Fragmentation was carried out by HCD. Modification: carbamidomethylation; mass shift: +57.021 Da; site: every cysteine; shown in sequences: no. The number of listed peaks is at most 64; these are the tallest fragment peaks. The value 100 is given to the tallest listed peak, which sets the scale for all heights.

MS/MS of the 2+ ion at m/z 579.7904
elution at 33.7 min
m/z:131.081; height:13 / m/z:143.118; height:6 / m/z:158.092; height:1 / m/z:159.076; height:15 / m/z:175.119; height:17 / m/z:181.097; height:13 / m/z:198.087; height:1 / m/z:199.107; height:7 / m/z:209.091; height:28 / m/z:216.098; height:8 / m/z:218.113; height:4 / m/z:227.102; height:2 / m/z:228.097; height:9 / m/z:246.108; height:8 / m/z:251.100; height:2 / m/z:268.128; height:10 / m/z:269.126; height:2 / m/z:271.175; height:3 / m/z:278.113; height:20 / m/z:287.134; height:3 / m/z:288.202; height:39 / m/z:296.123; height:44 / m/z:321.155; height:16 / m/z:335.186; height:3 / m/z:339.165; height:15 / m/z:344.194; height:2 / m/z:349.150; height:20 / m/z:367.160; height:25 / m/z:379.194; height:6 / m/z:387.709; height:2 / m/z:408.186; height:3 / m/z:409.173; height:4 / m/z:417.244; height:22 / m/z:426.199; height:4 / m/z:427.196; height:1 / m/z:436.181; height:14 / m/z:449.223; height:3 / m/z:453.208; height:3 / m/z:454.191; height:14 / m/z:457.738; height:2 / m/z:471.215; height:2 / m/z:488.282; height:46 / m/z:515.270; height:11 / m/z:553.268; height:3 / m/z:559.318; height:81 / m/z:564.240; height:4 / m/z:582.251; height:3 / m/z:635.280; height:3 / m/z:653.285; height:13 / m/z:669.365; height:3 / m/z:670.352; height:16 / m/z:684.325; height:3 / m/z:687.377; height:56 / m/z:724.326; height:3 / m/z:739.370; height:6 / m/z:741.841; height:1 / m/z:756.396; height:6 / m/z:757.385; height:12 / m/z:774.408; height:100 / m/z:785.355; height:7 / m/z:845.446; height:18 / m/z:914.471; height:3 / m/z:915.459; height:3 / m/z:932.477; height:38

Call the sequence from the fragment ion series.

The precursor at m/z 579.7904, charge 2+, has a neutral mass of 1157.566 Da.

y series, read from the C-terminus, starting from water plus a proton (19.018):
y1 175.119: +156.101 = R
y2 288.202: +113.083 = L/I
y3 417.244: +129.042 = E
y4 488.282: +71.038 = A
y5 559.318: +71.036 = A
y6 687.377: +128.059 = Q
y7 774.408: +87.031 = S
y8 845.446: +71.038 = A
y9 932.477: +87.031 = S
How far from the last y ion to MH+? 226.10 = a gap consistent with E + P

Combined: <226.10>SASQAAELR. These steps give only the mass of each gap. L = Leu or Ile.

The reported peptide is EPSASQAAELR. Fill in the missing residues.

- EP: calculated 226.095, observed 226.10
Peptide mass: 1157.568 Da (calculated).

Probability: 99%
Matched peaks:
- 175.119: y1
- 288.202: y2
- 417.244: y3
- 488.282: y4
- 559.318: y5
- 687.377: y6
- 344.194: y6++
- 774.408: y7
- 387.709: y7++
- 845.446: y8
- 932.477: y9
- 515.270: y10++
- 227.102: b2
- 158.092: y1-NH3
- 271.175: y2-NH3
- 669.365: y6-H2O
- 670.352: y6-NH3
- 335.186: y6-H2O++
- 756.396: y7-H2O
- 757.385: y7-NH3
- 379.194: y7-NH3++
- 914.471: y9-H2O
- 915.459: y9-NH3
- 457.738: y9-H2O++
- 209.091: b2-H2O
- 296.123: b3-H2O
- 367.160: b4-H2O
- 454.191: b5-H2O
- 582.251: b6-H2O
- 653.285: b7-H2O
- 724.326: b8-H2O
- 199.107: a2
- 131.081: int. SA-CO
- 159.076: int. SA
- 198.087: int. SQ-H2O
- 216.098: int. SQ
- 228.097: int. SAS-H2O
- 246.108: int. SAS
- 269.126: int. ASQ-H2O
- 287.134: int. ASQ
- 471.215: int. PSASQ